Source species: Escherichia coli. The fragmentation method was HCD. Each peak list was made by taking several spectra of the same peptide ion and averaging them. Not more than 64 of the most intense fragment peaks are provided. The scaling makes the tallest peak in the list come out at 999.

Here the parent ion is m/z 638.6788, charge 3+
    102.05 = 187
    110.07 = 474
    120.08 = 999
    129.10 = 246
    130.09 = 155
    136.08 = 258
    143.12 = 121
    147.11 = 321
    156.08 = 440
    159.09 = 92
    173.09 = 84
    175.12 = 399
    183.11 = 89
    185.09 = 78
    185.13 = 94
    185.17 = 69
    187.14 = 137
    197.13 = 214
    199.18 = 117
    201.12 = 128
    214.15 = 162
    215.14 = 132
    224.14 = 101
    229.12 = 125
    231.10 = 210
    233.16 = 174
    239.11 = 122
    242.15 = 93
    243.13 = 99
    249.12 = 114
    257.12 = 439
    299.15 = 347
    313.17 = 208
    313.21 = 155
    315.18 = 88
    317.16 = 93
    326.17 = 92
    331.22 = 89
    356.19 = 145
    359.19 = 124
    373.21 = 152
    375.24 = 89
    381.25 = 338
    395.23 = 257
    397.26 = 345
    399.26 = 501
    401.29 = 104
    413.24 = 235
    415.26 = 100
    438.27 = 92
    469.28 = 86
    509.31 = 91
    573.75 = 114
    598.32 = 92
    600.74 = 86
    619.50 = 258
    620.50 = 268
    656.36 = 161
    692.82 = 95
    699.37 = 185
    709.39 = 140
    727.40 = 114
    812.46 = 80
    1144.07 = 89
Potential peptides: {"QILTAEAVEFLTELVTH": 0.99}
Modified residues: none | Molecular formula: C87H140N20O28 | Calculated mass: 1913.0146 Da | Explained intensity: 40% | Cleavages seen: 10 of 16 | Protein: Malate synthase A (aceB, P08997) | Residues: 23-39 | Order not shown by the fragments: Q1-I2, L3-E6, V8-F10
Ions assigned: E immonium at 102.05, H immonium at 110.07, F immonium at 120.08, y1 at 156.08, a2 at 214.15, b2-H2O at 224.14, y2-H2O at 239.11, b2 at 242.15, y2 at 257.12, y3 at 356.19, int. ILTA at 399.26, b4-H2O at 438.27, y4 at 469.28, b5-H2O at 509.31, y5 at 598.32, b6 at 656.36, y6 at 699.37, b7-H2O at 709.39, b7 at 727.40, y7 at 812.46